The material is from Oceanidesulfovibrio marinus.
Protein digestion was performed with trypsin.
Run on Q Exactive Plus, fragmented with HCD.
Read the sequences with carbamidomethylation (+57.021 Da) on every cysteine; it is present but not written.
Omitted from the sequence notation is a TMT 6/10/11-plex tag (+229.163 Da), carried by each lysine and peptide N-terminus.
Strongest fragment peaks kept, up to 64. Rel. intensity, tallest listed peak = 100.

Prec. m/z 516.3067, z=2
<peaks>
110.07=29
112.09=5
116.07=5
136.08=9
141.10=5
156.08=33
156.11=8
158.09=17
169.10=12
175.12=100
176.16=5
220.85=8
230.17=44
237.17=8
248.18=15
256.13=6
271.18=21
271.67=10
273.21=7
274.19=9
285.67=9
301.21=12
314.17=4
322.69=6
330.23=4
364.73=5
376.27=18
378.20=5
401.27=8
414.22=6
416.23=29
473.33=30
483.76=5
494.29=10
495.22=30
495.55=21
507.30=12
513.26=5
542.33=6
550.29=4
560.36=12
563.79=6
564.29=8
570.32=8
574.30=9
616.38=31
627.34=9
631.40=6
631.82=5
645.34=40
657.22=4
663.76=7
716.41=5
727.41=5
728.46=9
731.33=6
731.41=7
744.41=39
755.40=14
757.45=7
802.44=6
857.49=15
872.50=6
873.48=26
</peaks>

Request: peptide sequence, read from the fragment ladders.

Precursor neutral mass is 1030.599 Da (m/z 516.3067, charge state 2+).

From a start of water plus a proton (19.018), the y ions read from the C-terminal end:
y1 175.12: +156.10 = R
y ion 616.38: +441.26 = a gap, not read here
y ion 731.41: +115.03 = D
Step from the final y ion to the whole peptide (MH+): 300.20 = A with the terminal +229.16

For the b series, read from the N-terminus and start from a proton (1.007):
b1 301.21: +300.20 = A with the terminal +229.16
b2 416.23: +115.02 = D
b4 574.30: +158.07 = a gap (could be A + S, or G + T, in either order)
b5 645.34: +71.04 = A
b6 744.41: +99.07 = V
b7 857.49: +113.08 = L/I
What remains between the final b ion and the whole peptide (MH+, less water)? 156.11 = R

Reading, N- to C-terminus: AD[158.07]AVLR (unresolved stretches are given as masses). Any L could be I.

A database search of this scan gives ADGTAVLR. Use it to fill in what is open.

- GT: calculated 158.069, observed 158.07
Calculated mass 1030.597 Da; observed 1030.599 Da.

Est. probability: 99%
Matched peaks: 175.12: y1 | 616.38: y6 | 731.41: y7 | 301.21: b1 | 416.23: b2 | 574.30: b4 | 645.34: b5 | 744.41: b6 | 857.49: b7 | 158.09: y1-NH3 | 271.18: y2-NH3 | 542.33: y5-NH3 | 271.67: y5-NH3²⁺ | 273.21: a1 | 716.41: a6 | 507.30: prec-H2O²⁺ | 112.09: immonium R-NH3 | 230.17: whole tag